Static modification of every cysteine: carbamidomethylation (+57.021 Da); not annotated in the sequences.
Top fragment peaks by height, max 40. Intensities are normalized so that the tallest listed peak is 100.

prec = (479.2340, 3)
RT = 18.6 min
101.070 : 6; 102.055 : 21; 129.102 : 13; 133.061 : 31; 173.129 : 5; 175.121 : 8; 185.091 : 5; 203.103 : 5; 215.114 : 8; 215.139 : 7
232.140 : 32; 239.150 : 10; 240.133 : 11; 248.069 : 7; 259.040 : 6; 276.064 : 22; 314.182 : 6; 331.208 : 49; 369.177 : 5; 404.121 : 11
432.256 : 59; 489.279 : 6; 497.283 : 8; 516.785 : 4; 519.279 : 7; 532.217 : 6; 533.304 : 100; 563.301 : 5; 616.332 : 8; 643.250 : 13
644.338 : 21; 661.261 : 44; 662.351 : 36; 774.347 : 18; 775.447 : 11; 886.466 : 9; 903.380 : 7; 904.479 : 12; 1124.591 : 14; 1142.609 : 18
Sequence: DCQKELETTVGR
Confidence: confident
Monoisotopic mass: 1434.6773 Da
Mass error: +2.0 ppm
Matched intensity: 78%
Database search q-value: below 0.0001
Source protein: Trehalose-6-phosphate phosphatase (SMACR_07606, A0A8S9A197)
Taxon: Sordaria macrospora
Precursor neutral mass: 1434.680 Da
Residues whose order the peaks leave open: D1-C2
Marked peaks: 175.121: y(1), 232.140: y(2), 331.208: y(3), 432.256: y(4), 533.304: y(5), 662.351: y(6), 904.479: y(8), 516.785: y(9)^2, 276.064: b(2), 404.121: b(3), 532.217: b(4), 661.261: b(5), 774.347: b(6), 903.380: b(7), 215.114: y(2)-NH3, 314.182: y(3)-NH3, 644.338: y(6)-H2O, 886.466: y(8)-H2O, 1142.609: y(10)-H2O, 643.250: b(5)-H2O, 248.069: a(2), 185.091: int(TT-H2O), 203.103: int(TT), 101.070: imm. Q, 102.055: imm. E

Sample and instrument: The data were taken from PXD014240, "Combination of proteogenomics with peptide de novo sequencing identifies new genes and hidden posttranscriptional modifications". Sample from Sordaria macrospora. Protease used: trypsin.